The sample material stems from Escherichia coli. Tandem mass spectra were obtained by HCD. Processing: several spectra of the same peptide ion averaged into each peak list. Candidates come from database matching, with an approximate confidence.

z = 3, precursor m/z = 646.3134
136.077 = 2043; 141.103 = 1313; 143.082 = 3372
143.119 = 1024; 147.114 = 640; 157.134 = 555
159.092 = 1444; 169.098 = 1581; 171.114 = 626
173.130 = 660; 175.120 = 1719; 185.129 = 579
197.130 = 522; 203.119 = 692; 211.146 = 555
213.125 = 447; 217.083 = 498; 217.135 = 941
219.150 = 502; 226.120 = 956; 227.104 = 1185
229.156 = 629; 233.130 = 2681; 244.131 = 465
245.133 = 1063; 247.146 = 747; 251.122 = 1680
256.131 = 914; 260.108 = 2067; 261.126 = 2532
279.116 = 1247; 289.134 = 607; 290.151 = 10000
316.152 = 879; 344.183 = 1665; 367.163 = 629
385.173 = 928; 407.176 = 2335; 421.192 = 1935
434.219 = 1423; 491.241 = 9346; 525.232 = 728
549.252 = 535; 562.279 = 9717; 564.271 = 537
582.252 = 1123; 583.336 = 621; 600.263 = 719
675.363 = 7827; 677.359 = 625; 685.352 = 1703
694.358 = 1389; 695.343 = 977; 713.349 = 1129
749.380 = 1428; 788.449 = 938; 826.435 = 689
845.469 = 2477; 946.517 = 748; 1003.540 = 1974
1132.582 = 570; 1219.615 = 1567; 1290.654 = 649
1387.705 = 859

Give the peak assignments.
m/z 562.279: y6
m/z 491.241: y5
m/z 675.363: y7
m/z 845.469: y9
m/z 260.108: internal GAM
m/z 1003.540: y11
m/z 175.120: y1
m/z 685.352: y15-H2O 2+
m/z 169.098: internal PA
m/z 1219.615: y13
m/z 749.380: y16-H2O 2+
m/z 434.219: y4
m/z 694.358: y15 2+
m/z 141.103: internal PA-CO
m/z 143.119: internal GI-CO
m/z 226.120: internal QP
m/z 788.449: y8
m/z 385.173: internal PASE
m/z 256.131: internal PAS
m/z 1387.705: y15
m/z 946.517: y10
m/z 247.146: b2
m/z 1290.654: y14
m/z 171.114: internal GI
m/z 289.134: y2-NH3
m/z 185.129: internal IA
m/z 1132.582: y12
m/z 157.134: internal IA-CO
m/z 564.271: y17 3+
m/z 219.150: a2
m/z 217.083: internal SE

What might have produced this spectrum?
{"VFM(co2)QPASEGTGIIAGGAMR": "confident"}